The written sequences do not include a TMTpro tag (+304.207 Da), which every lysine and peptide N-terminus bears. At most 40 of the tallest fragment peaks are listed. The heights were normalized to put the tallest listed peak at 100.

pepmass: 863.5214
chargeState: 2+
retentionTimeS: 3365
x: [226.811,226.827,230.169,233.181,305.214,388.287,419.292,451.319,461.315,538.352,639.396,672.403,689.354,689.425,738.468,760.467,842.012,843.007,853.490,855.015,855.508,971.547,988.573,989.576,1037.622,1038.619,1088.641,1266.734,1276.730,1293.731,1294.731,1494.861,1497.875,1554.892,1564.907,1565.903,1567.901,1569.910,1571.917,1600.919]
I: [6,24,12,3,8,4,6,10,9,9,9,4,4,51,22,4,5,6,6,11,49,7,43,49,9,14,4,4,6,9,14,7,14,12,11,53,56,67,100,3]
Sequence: RIDAIDVTSK
Posterior probability: 0.99
Formula: C63[13C]14H134N16[15N]4O23; Mass error: +0.0 ppm; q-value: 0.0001; Stretches of unproven order: I2-D3
Assignments:
451.319	y1
538.352	y2
639.396	y3
738.468	y4
853.490	y5
1037.622	y7
461.315	b1
689.425	b3
760.467	b4
988.573	b6
672.403	b3-NH3
971.547	b6-NH3
855.015	parent-NH3++
305.214	whole tag
989.576	b6 13C

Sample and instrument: The proteins were cleaved with trypsin. What were the spectra measured on? Orbitrap Fusion Lumos.